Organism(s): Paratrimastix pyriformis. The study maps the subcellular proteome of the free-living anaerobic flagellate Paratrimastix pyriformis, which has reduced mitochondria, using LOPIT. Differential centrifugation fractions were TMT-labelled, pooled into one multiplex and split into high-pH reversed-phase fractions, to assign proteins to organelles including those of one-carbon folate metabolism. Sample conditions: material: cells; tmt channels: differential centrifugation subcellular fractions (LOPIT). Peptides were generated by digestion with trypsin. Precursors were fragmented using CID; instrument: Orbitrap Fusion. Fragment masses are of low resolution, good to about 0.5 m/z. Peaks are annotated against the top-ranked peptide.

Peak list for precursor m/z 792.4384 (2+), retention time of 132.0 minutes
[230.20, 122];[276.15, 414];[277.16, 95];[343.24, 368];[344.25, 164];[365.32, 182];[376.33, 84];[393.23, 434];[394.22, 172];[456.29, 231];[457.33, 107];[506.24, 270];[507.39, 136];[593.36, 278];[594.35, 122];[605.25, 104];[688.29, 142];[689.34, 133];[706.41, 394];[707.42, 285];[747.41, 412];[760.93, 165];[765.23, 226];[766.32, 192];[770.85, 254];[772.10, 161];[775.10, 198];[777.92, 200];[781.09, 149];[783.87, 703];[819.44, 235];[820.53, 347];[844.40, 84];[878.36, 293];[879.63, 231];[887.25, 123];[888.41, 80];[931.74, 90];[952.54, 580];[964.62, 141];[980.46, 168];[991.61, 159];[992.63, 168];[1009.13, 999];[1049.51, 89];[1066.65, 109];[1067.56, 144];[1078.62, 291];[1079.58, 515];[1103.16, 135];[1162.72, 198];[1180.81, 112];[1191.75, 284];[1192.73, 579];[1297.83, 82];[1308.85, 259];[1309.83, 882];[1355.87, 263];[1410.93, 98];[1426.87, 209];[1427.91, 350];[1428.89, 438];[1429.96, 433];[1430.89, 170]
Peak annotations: 276.15 y2 +TR | 605.25 y5 +SIE | 765.23 y6 +C(+57.02) | 878.36 y7 +L | 991.61 y8 +L | 1078.62 y9 +S | 1191.75 y10 +L | 393.23 b1 +(+229.16)-Y | 506.24 b2 +L | 593.36 b3 +S | 706.41 b4 +L | 819.44 b5 +L | 1066.65 b7 +C(+57.02)S | 1308.85 b9 +IE | 688.29 b4-H2O | 365.32 a1 | 594.35 b3 isotope
Best match: (+229.16)-YLSLLC(+57.02)SIETR, 0.99
Elemental formula: C67[13C]4H119N16[15N]O21S
Monoisotopic mass: 1582.8592 Da
Precursor mass error: +1.9 ppm
Cleavages seen: 8 of 10
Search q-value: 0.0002
Neutral mass: 1582.862 Da